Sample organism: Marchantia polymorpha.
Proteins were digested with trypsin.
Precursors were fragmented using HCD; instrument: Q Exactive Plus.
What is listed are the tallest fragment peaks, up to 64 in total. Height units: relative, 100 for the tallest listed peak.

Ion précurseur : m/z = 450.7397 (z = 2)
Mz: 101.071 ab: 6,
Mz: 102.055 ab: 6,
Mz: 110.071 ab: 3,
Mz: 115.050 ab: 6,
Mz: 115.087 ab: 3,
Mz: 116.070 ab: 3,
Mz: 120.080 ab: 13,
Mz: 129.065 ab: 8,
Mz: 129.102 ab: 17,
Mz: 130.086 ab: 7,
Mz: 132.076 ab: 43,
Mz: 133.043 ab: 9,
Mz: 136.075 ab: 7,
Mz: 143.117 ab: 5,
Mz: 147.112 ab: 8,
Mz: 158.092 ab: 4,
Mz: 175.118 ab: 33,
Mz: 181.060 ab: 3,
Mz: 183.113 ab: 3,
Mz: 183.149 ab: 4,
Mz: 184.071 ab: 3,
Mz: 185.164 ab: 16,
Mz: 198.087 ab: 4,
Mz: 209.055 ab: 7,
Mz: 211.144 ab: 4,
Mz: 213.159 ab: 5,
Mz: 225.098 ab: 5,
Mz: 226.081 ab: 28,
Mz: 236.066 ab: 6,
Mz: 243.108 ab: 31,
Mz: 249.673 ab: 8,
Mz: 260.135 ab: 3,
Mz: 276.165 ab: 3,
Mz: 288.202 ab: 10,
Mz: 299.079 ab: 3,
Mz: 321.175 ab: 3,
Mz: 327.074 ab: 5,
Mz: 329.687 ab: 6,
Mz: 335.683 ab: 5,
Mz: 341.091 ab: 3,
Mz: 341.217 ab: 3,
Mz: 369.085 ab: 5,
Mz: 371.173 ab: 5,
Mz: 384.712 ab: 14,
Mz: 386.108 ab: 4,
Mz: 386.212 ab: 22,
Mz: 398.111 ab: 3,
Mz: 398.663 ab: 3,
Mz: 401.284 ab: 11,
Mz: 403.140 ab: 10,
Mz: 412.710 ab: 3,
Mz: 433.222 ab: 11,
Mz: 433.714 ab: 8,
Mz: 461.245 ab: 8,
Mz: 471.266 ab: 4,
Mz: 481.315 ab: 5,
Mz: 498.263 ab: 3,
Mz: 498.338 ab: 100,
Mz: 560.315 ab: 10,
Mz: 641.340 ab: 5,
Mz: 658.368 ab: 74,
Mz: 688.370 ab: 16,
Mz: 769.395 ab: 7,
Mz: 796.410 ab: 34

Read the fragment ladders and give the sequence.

Precursor m/z 450.7397, charge 2+, neutral mass 899.465 Da.

Reading the y ions from the C-terminus, with water plus a proton (19.018) as the start:
y1 175.118: +156.100 = R
y2 288.202: +113.084 = L/I
y3 401.284: +113.082 = L/I
y4 498.338: +97.054 = P
y5 658.368: +160.030 = C(+57.02)
Remaining mass between the last y ion and MH+: 242.10 = tentatively N + Q, order unknown

b ions, from the N-terminus, starting at a proton (1.007):
b2 243.108: +242.101 = tentatively N + Q, order unknown
b3 403.140: +160.032 = C(+57.02)

The steps fix <gap 242.101>C(cam)PLLR, where a mass stands for residues that they leave open. Any L could be I.

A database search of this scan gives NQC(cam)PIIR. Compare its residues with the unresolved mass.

Gap 242.101 -> NQ (242.102)
Its calculated mass is 899.465 Da, and the precursor gives 899.465.

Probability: 0.99
Ions assigned: Imm-Q at 101.071; Imm-C(cam) at 133.043; y1-NH3 at 158.092; y1 at 175.118; PI-CO internal at 183.149; PI internal at 211.144; b2-H2O at 225.098; b2-NH3 at 226.081; b2 at 243.108; y4^2+ at 249.673; y2 at 288.202; y5-NH3^2+ at 321.175; y5^2+ at 329.687; C(cam)PI internal at 371.173; b3-NH3 at 386.108; y3 at 401.284; b3 at 403.140; y4-NH3 at 481.315; y4 at 498.338; y5-NH3 at 641.340; y5 at 658.368; y6-NH3 at 769.395